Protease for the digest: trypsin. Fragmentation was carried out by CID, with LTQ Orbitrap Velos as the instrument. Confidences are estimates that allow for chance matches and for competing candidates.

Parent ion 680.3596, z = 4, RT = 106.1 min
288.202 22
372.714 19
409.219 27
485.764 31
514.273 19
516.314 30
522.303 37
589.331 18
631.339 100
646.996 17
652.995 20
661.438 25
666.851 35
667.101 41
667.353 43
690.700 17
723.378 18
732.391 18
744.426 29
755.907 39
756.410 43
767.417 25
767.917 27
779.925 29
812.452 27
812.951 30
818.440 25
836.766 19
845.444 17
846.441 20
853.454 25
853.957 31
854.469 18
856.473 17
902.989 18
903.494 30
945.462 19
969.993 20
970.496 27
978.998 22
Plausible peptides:
* ALTAIAEALLEHETLDGPQ[Deamidated]IDDLIR [more likely than not]
Peak annotations:
288.202 22 y(2)
372.714 19 y(6)++
409.219 27 none
485.764 31 y(8)++
514.273 19 y(9)++
516.314 30 y(4)
522.303 37 none
589.331 18 none
631.339 100 y(5)
646.996 17 none
652.995 20 none
661.438 25 none
666.851 35 none
667.101 41 none
667.353 43 none
690.700 17 none
723.378 18 b(14)-H2O++
732.391 18 b(14)++
744.426 29 y(6)
755.907 39 none
756.410 43 none
767.417 25 none
767.917 27 none
779.925 29 b(15)-H2O++
812.452 27 none
812.951 30 none
818.440 25 none
836.766 19 none
845.444 17 y(23)+++
846.441 20 b(16)++
853.454 25 none
853.957 31 none
854.469 18 none
856.473 17 none
902.989 18 none
903.494 30 none
945.462 19 none
969.993 20 none
970.496 27 none
978.998 22 b(19)-H2O++